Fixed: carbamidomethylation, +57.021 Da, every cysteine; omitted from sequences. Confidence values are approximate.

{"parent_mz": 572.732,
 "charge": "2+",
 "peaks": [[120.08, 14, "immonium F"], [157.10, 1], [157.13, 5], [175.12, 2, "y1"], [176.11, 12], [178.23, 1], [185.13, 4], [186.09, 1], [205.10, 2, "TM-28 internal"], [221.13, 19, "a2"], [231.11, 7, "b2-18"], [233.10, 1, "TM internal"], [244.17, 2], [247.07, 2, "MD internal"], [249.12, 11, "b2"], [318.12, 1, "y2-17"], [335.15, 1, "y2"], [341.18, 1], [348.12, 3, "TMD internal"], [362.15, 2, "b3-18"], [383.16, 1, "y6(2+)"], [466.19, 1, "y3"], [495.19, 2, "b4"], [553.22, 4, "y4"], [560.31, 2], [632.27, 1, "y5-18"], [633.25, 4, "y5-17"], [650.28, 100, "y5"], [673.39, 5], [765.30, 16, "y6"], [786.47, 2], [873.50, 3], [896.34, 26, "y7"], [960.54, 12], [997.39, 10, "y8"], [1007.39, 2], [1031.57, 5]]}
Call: FTMDPSMCR
Confidence: 0.99
Explained intensity: 80%; Cleavages seen: 8 of 8; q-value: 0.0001; Source protein: Valine--tRNA ligase (LOC113491923, A0A7E5V9I1); Position in protein: 232-240; Taxon: Trichoplusia ni

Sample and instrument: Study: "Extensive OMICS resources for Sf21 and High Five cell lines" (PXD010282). Species in the dataset: Spodoptera frugiperda and Trichoplusia ni. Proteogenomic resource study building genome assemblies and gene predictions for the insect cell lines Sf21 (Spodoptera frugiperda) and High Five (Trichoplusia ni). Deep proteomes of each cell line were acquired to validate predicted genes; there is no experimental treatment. Conditions of this sample: strain: High Five; material: cells; extract: tryptic peptides, high pH reversed-phase prefractionated; method: MaxQuant Andromeda peak list, HCD FTMS. Peptides were generated by digestion with trypsin. The peak lists were processed by MaxQuant, which moves fragments of known charge to their 1+ m/z.